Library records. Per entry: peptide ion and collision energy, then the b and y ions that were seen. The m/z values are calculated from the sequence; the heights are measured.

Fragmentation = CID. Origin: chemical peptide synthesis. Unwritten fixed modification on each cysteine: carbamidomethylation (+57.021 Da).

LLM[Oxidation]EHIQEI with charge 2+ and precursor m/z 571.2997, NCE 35
  m=227.175 i=7 [b2]
  m=261.145 i=7 [y2]
  m=320.177 i=1 [y5++]
  m=374.211 i=3 [b3]
  m=377.202 i=1 [b6++]
  m=384.698 i=2 [y6++]
  m=389.203 i=4 [y3]
  m=441.231 i=12 [b7++]
  m=458.216 i=5 [y7++]
  m=502.287 i=2 [y4]
  m=503.253 i=2 [b4]
  m=505.752 i=100 [b8++]
  m=514.758 i=7 [y8++]
  m=639.346 i=3 [y5]
  m=640.312 i=7 [b5]
  m=753.396 i=18 [b6]
  m=768.389 i=7 [y6]
  m=881.455 i=54 [b7]
  m=915.424 i=20 [y7]
  m=1010.498 i=18 [b8]
  m=1028.508 i=2 [y8]

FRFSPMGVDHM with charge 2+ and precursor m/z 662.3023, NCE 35
  m=287.117 i=37 [y2]
  m=304.177 i=8 [b2]
  m=318.169 i=1 [b5++]
  m=393.667 i=1 [y7++]
  m=402.144 i=21 [y3]
  m=412.200 i=4 [b7++]
  m=437.183 i=6 [y8++]
  m=451.245 i=7 [b3]
  m=501.213 i=3 [y4]
  m=510.717 i=6 [y9++]
  m=519.247 i=6 [b9++]
  m=538.277 i=23 [b4]
  m=558.234 i=19 [y5]
  m=587.777 i=98 [b10++]
  m=588.768 i=43 [y10++]
  m=635.330 i=5 [b5]
  m=689.275 i=2 [y6]
  m=766.370 i=21 [b6]
  m=786.327 i=17 [y7]
  m=823.392 i=11 [b7]
  m=873.359 i=5 [y8]
  m=922.460 i=52 [b8]
  m=1020.428 i=15 [y9]
  m=1037.487 i=100 [b9]
  m=1174.546 i=2 [b10]
  m=1176.529 i=1 [y10]

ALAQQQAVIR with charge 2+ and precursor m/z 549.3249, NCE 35
  m=175.119 i=10 [y1]
  m=185.128 i=7 [b2]
  m=256.166 i=6 [b3]
  m=288.203 i=30 [y2]
  m=293.687 i=1 [y5++]
  m=357.716 i=1 [y6++]
  m=384.224 i=7 [b4]
  m=387.271 i=20 [y3]
  m=421.746 i=18 [y7++]
  m=457.264 i=100 [y8++]
  m=458.309 i=25 [y4]
  m=512.283 i=11 [b5]
  m=513.806 i=7 [y9++]
  m=586.367 i=24 [y5]
  m=640.341 i=10 [b6]
  m=711.378 i=12 [b7]
  m=714.426 i=43 [y6]
  m=810.447 i=23 [b8]
  m=842.484 i=18 [y7]
  m=913.521 i=25 [y8]
  m=923.531 i=23 [b9]

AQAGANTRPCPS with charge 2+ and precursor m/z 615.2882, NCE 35
  m=200.103 i=18 [b2]
  m=203.103 i=16 [y2]
  m=271.140 i=17 [b3]
  m=328.162 i=3 [b4]
  m=359.171 i=1 [y6++]
  m=363.133 i=2 [y3]
  m=399.199 i=10 [b5]
  m=416.193 i=1 [y7++]
  m=434.225 i=1 [b9++]
  m=460.186 i=66 [y4]
  m=480.222 i=1 [y9++]
  m=513.242 i=8 [b6]
  m=514.241 i=14 [b10++]
  m=515.740 i=49 [y10++]
  m=562.767 i=14 [b11++]
  m=579.770 i=9 [y11++]
  m=616.287 i=1 [y5]
  m=717.335 i=27 [y6]
  m=770.390 i=100 [b8]
  m=831.378 i=50 [y7]
  m=867.443 i=3 [b9]
  m=902.415 i=13 [y8]
  m=959.436 i=60 [y9]
  m=1027.474 i=46 [b10]
  m=1030.474 i=99 [y10]
  m=1124.527 i=1 [b11]
  m=1158.532 i=1 [y11]

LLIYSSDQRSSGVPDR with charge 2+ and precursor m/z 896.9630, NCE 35
  m=290.146 i=1 [y2]
  m=340.259 i=3 [b3]
  m=387.199 i=18 [y3]
  m=437.230 i=1 [y8++]
  m=486.267 i=4 [y4]
  m=501.260 i=100 [y9++]
  m=503.323 i=3 [b4]
  m=543.289 i=6 [y5]
  m=558.773 i=1 [y10++]
  m=582.306 i=1 [b10++]
  m=590.355 i=2 [b5]
  m=602.289 i=2 [y11++]
  m=630.321 i=9 [y6]
  m=645.805 i=4 [y12++]
  m=654.333 i=1 [b12++]
  m=677.387 i=1 [b6]
  m=703.867 i=1 [b13++]
  m=717.353 i=20 [y7]
  m=727.337 i=9 [y13++]
  m=752.394 i=1 [b14++]
  m=783.879 i=9 [y14++]
  m=792.414 i=14 [b7]
  m=840.421 i=3 [y15++]
  m=873.454 i=5 [y8]
  m=920.472 i=1 [b8]
  m=1001.512 i=25 [y9]
  m=1076.573 i=9 [b9]
  m=1116.539 i=3 [y10]
  m=1163.605 i=5 [b10]
  m=1203.571 i=1 [y11]
  m=1250.638 i=4 [b11]
  m=1290.603 i=2 [y12]
  m=1307.659 i=4 [b12]
  m=1406.727 i=33 [b13]
  m=1453.667 i=1 [y13]
  m=1503.780 i=1 [b14]
  m=1566.751 i=1 [y14]
  m=1618.807 i=62 [b15]

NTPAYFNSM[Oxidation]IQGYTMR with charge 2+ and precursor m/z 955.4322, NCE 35
  m=306.159 i=1 [y2]
  m=313.151 i=1 [b3]
  m=384.188 i=1 [b4]
  m=407.207 i=10 [y3]
  m=508.239 i=1 [y8++]
  m=547.251 i=3 [b5]
  m=551.755 i=1 [y9++]
  m=570.270 i=4 [y4]
  m=627.292 i=21 [y5]
  m=682.310 i=1 [y11++]
  m=694.320 i=3 [b6]
  m=755.350 i=14 [y6]
  m=808.362 i=2 [b7]
  m=847.887 i=100 [y14++]
  m=868.435 i=8 [y7]
  m=895.394 i=2 [b8]
  m=1015.470 i=4 [y8]
  m=1042.430 i=2 [b9]
  m=1102.502 i=8 [y9]
  m=1155.514 i=5 [b10]
  m=1216.545 i=15 [y10]
  m=1283.573 i=8 [b11]
  m=1340.594 i=2 [b12]
  m=1363.613 i=18 [y11]
  m=1503.657 i=6 [b13]
  m=1526.677 i=7 [y12]
  m=1597.714 i=1 [y13]
  m=1604.705 i=1 [b14]
  m=1694.766 i=3 [y14]
  m=1735.745 i=1 [b15]